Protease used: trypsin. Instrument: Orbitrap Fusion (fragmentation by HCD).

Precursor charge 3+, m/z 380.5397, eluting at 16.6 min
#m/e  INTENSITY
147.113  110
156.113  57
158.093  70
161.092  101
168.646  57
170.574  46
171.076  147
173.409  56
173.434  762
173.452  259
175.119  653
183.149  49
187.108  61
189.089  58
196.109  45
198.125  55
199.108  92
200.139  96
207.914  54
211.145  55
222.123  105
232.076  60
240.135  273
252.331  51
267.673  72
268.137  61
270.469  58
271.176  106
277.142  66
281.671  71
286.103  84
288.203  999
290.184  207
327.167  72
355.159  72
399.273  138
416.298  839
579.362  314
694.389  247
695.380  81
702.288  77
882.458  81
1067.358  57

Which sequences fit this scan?
EKSTDYKLR
Conf.: confident, 99%

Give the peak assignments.
158.093: y1-NH3, 161.092: internal-ST-CO, 171.076: internal-ST-H2O, 175.119: y1, 189.089: internal-ST, 200.139: y3-NH3^2+, 240.135: b2-H2O, 271.176: y2-NH3, 281.671: y4-NH3^2+, 288.203: y2, 290.184: y4^2+, 327.167: b3-H2O, 399.273: y3-NH3, 416.298: y3, 579.362: y4, 694.389: y5

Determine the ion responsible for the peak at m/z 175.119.
m/z 175.119 is assigned as y1, that is, the last residue (R), charge 1+.